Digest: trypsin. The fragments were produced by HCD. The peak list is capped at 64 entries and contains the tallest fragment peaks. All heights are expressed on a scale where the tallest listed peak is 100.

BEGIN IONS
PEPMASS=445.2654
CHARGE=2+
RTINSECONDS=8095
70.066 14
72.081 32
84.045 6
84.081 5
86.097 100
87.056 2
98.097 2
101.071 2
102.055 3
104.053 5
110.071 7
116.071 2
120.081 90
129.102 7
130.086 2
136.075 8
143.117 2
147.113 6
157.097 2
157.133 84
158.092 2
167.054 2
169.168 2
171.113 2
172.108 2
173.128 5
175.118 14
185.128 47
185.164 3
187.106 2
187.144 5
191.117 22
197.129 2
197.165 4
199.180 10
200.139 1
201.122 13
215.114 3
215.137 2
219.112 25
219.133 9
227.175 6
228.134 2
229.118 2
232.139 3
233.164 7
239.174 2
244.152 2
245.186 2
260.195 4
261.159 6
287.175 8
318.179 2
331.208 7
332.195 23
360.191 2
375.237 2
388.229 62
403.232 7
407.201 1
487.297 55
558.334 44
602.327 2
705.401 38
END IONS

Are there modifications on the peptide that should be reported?
No, nothing to report.

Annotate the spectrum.
y_1 +R at 175.118; y_2 +G at 232.139; y_3 +V at 331.208; y_4 +G at 388.229; y_5 +V at 487.297; y_5²⁺ at 244.152; y_6 +A at 558.334; y_7 +F at 705.401; b_2 +AL at 185.128; b_3 +F at 332.195; b_4 +A at 403.232; y_1-NH3 at 158.092; y_2-NH3 at 215.114; a_2 at 157.133; a_4 at 375.237; int. VG-CO at 129.102; int. AV-CO at 143.117; int. VG at 157.097; int. AV at 171.113; int. FA-CO at 191.117; int. FA at 219.112; int. AVG at 228.134; int. LF-CO at 233.164; int. LF at 261.159; int. FAV at 318.179; imm. V at 72.081; imm. L/I at 86.097; imm. F at 120.081

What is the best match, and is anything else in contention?
ALFAVGVGR
How sure: 99%

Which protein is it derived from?
Histone-lysine N-methyltransferase 2D (KMT2D, O14686), residues 1788 to 1796.